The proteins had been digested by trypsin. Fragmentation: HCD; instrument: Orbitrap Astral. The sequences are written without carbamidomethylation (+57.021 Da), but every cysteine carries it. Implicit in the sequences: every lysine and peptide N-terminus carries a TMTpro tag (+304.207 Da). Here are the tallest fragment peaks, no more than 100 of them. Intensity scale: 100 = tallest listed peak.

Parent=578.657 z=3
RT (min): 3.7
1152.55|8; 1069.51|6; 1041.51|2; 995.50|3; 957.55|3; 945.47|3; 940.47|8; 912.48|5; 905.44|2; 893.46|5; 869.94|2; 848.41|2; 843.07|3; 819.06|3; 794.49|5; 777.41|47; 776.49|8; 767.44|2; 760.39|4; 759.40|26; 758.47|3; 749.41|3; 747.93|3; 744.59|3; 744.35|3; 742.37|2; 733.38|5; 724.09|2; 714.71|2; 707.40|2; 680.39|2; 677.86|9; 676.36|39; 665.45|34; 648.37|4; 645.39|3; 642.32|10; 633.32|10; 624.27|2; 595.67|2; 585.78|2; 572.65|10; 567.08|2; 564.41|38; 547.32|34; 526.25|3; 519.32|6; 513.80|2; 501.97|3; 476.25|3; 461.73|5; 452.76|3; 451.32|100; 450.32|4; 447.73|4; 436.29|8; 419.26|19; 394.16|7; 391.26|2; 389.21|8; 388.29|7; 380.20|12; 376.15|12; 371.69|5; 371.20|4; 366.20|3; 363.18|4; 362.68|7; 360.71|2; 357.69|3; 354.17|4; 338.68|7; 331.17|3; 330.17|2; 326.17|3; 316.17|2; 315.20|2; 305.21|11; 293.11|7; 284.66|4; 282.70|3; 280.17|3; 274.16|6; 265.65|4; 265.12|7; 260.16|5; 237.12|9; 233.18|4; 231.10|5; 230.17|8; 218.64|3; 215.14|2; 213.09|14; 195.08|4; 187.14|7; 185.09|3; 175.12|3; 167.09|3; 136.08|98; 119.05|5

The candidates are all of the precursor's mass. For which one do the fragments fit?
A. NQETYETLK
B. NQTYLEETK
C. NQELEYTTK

NQETYETLK, choice A. For the b and y ions, the match counts are 12 for A, 4 for B and 4 for C.

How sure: secure, 99%
Fragment matches:
136.08,immonium Y
187.14,internal TL-CO
213.09,internal ET-H2O
215.14,internal TL
231.10,internal ET
237.12,internal TY-CO
265.12,internal TY
282.70,y2++
293.11,internal YE
305.21,intact tag
376.15,internal ETY-H2O
391.26,a1
394.16,internal ETY
419.26,b1
451.32,y1
519.32,a2
547.32,b2
564.41,y2
572.65,precursor-H2O+++
648.37,a3
665.45,y3
676.36,b3
749.41,a4
759.40,b4-H2O
776.49,y4-H2O
777.41,b4
794.49,y4
912.48,a5
940.47,b5
957.55,y5
1041.51,a6
1069.51,b6
1152.55,b7-H2O